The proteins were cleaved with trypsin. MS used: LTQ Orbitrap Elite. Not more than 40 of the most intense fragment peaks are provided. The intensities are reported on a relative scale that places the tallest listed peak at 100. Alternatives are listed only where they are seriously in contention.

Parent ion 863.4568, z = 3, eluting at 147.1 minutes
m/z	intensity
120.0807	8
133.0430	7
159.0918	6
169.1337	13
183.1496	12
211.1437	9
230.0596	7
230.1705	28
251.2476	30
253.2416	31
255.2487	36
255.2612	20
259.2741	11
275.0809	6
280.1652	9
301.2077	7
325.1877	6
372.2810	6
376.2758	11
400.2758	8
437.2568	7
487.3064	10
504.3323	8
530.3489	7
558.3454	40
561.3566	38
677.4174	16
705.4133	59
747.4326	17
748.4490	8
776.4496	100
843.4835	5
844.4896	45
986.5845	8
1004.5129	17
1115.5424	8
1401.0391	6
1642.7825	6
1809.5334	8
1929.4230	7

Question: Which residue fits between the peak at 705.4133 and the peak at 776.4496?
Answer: A gap of 71.0363 fits alanine (A), residue mass 71.0371.

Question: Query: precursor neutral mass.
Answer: Mass (neutral) 2587.349 Da, computed as (m/z − 1.00728) × 3.

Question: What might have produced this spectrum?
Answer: [+229.1629]-AVSAFAPIC[+57.0215]NPVQC[+57.0215]PWGQK[+229.1629]
Estimated confidence: 0.99

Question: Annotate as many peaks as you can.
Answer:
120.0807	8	imm. F
133.0430	7	imm. C(cam)
159.0918	6	imm. W
169.1337	13	unassigned
183.1496	12	internal PI-CO
211.1437	9	internal PI
230.0596	7	unassigned
230.1705	28	intact tag
251.2476	30	unassigned
253.2416	31	unassigned
255.2487	36	unassigned
255.2612	20	unassigned
259.2741	11	unassigned
275.0809	6	internal C[+57.0215]N
280.1652	9	unassigned
301.2077	7	b1
325.1877	6	internal PVQ
372.2810	6	a2
376.2758	11	y1
400.2758	8	b2
437.2568	7	unassigned
487.3064	10	b3
504.3323	8	y2
530.3489	7	a4
558.3454	40	b4
561.3566	38	y3
677.4174	16	a5
705.4133	59	b5
747.4326	17	y4
748.4490	8	unassigned
776.4496	100	b6
843.4835	5	unassigned
844.4896	45	y5
986.5845	8	b8
1004.5129	17	y6
1115.5424	8	y7-NH3
1401.0391	6	unassigned
1642.7825	6	unassigned
1809.5334	8	unassigned
1929.4230	7	unassigned

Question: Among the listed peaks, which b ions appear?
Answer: b1, b2, b3, b4, b5, b6 and b8.

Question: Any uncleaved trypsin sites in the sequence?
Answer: Missed sites: 0.

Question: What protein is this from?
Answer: S-formylglutathione hydrolase (A0A3Q2CQT8), residues 220 to 238.